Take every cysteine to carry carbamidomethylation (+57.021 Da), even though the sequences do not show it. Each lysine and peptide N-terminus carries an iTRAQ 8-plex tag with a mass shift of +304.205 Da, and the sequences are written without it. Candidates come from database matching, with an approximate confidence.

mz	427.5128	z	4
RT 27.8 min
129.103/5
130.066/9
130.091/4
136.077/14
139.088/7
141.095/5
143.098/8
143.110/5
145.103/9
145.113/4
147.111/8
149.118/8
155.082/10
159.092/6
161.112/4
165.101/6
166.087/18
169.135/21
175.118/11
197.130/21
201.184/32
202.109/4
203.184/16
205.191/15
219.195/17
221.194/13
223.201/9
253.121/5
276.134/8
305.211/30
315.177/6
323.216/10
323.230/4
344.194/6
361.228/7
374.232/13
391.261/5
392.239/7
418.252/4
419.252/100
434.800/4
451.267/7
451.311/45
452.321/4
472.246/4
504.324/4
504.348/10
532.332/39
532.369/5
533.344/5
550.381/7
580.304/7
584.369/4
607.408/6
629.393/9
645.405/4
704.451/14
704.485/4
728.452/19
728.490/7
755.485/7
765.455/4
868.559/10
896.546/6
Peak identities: y1 +K (451.311), y2 +V (550.381), y3 +G (607.408), y4 +P (704.451), b1 +N (419.252), b2 +L (532.332), b3 +P (629.393), b4 +V (728.452), y2-H2O (532.369), y2-NH3 (533.344), a1 (391.261), a2 (504.348), internal PVF (344.194), cleaved tag (305.211)
Sequence: NLPVFQPGVK
P(correct): 99%
Modifications: only the fixed ones
Calculated mass: 1706.0340 Da
Mass error: -7.0 ppm
Intensity explained: 41%
Bond coverage: 8 of 9
From protein: Exocyst complex component 7 (EXOC7, A0ABI7XY91)
Species: Felis catus
Order not shown by the fragments: F5-Q6

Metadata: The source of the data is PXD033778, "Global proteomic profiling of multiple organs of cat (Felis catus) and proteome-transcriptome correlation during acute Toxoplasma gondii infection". The biological material was derived from Felis catus. Sample conditions: time: 7 days post-infection. Digest: trypsin. Tandem mass spectra were obtained on TripleTOF 5600.